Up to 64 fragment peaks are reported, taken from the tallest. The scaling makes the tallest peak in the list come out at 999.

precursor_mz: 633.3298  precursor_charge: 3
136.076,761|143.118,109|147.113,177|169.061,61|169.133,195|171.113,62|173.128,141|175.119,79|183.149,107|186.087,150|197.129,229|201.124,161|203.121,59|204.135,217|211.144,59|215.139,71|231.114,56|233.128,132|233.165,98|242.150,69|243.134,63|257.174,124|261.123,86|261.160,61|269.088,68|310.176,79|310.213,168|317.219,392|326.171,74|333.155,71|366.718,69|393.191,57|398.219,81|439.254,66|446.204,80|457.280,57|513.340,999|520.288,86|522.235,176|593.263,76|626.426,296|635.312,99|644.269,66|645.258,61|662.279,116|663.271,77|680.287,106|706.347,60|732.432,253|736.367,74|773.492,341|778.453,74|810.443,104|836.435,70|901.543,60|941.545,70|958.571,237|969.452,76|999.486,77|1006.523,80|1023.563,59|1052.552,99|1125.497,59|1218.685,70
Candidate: LSYDNSPYGQFLPVLGK 0.99
Mods: none
Theoretical neutral mass: 1896.9622 Da
Intensity explained: 70%
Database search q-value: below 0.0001
Interpreted peaks:
| m/z | ion |
|---|---|
| 147.113 | y1 |
| 204.135 | y2 |
| 317.219 | y3 |
| 513.340 | y5 |
| 257.174 | y5^2 |
| 626.426 | y6 |
| 773.492 | y7 |
| 901.543 | y8 |
| 958.571 | y9 |
| 1218.685 | y11 |
| 201.124 | b2 |
| 593.263 | b5 |
| 680.287 | b6 |
| 941.545 | y9-NH3 |
| 662.279 | b6-H2O |
| 173.128 | a2 |
| 143.118 | LG-CO internal |
| 169.133 | PV-CO internal |
| 171.113 | LG internal |
| 183.149 | LP-CO internal |
| 186.087 | GQ internal |
| 197.129 | PV internal |
| 211.144 | LP internal |
| 233.128 | PY-CO internal |
| 233.165 | FL-CO internal |
| 261.123 | PY internal |
| 261.160 | FL internal |
| 310.213 | LPV internal |
| 333.155 | GQF internal |
| 446.204 | PYGQ internal |
| 457.280 | FLPV internal |
| 136.076 | immonium Y |

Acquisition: Species of origin: Maribacter sp. MAR_2009_72. Sample details: strain: MAR_2009_72 (DSM 29384); material: cells; medium: HaHa_100V with 0.3 g/L casamino acids; treatment: galactose; dose: 2 g/L; time: harvest at OD600 0.25. The peptides come from proteins digested with trypsin. Acquired on Q Exactive HF with HCD.